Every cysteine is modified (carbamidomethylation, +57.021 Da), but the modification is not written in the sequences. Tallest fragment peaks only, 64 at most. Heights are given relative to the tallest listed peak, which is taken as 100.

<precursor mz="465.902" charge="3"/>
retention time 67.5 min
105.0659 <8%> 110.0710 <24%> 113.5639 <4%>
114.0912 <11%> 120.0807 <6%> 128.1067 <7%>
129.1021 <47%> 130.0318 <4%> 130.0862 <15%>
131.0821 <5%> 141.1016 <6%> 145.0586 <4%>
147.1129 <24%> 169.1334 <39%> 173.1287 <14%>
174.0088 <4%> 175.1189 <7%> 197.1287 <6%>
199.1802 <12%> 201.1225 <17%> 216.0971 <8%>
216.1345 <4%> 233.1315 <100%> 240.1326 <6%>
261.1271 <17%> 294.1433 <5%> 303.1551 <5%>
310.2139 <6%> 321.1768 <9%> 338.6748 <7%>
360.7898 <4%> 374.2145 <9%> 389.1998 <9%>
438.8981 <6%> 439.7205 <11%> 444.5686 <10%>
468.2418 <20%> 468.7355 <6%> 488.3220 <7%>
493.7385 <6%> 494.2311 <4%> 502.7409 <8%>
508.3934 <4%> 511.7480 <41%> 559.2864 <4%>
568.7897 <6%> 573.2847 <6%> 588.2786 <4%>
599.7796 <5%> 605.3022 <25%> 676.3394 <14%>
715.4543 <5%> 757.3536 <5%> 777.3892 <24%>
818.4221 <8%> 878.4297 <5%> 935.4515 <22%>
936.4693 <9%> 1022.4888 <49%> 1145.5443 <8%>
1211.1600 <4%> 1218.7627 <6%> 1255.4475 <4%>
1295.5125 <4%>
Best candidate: M(+15.99)IISGTTAHFSSK - almost certain, 99%
Molecular formula: C60H98N16O20S | Calculated mass: 1394.6864 Da | Matched intensity: 70% | Protein's organism: Homo sapiens | Neutral mass: 1394.684 Da | Order not shown by the fragments: M1-I2
Peaks accounted for:
105.0659 <8%> [unassigned] 110.0710 <24%> [immonium H] 113.5639 <4%> [unassigned]
114.0912 <11%> [unassigned] 120.0807 <6%> [immonium F] 128.1067 <7%> [unassigned]
129.1021 <47%> [y1-H2O+] 130.0318 <4%> [unassigned] 130.0862 <15%> [y1-NH3+]
131.0821 <5%> [unassigned] 141.1016 <6%> [unassigned] 145.0586 <4%> [unassigned]
147.1129 <24%> [y1+] 169.1334 <39%> [unassigned] 173.1287 <14%> [IS-CO internal]
174.0088 <4%> [unassigned] 175.1189 <7%> [unassigned] 197.1287 <6%> [b2-CH4SO+]
199.1802 <12%> [unassigned] 201.1225 <17%> [IS internal] 216.0971 <8%> [unassigned]
216.1345 <4%> [y2-H2O+] 233.1315 <100%> [a2+] 240.1326 <6%> [unassigned]
261.1271 <17%> [b2+] 294.1433 <5%> [unassigned] 303.1551 <5%> [y5++]
310.2139 <6%> [b3-CH4SO+] 321.1768 <9%> [y3+] 338.6748 <7%> [y6++]
360.7898 <4%> [unassigned] 374.2145 <9%> [b3+] 389.1998 <9%> [y7++]
438.8981 <6%> [unassigned] 439.7205 <11%> [y8++] 444.5686 <10%> [parent-CH4SO+++]
468.2418 <20%> [y4+] 468.7355 <6%> [unassigned] 488.3220 <7%> [unassigned]
493.7385 <6%> [unassigned] 494.2311 <4%> [unassigned] 502.7409 <8%> [y10-H2O++]
508.3934 <4%> [unassigned] 511.7480 <41%> [y10++] 559.2864 <4%> [y11-H2O++]
568.7897 <6%> [unassigned] 573.2847 <6%> [unassigned] 588.2786 <4%> [y5-NH3+]
599.7796 <5%> [unassigned] 605.3022 <25%> [y5+] 676.3394 <14%> [y6+]
715.4543 <5%> [unassigned] 757.3536 <5%> [unassigned] 777.3892 <24%> [y7+]
818.4221 <8%> [unassigned] 878.4297 <5%> [y8+] 935.4515 <22%> [y9+]
936.4693 <9%> [unassigned] 1022.4888 <49%> [y10+] 1145.5443 <8%> [unassigned]
1211.1600 <4%> [unassigned] 1218.7627 <6%> [unassigned] 1255.4475 <4%> [unassigned]
1295.5125 <4%> [unassigned]

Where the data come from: Biological source: Homo sapiens. Proteolysis: trypsin. The data were collected using HCD fragmentation.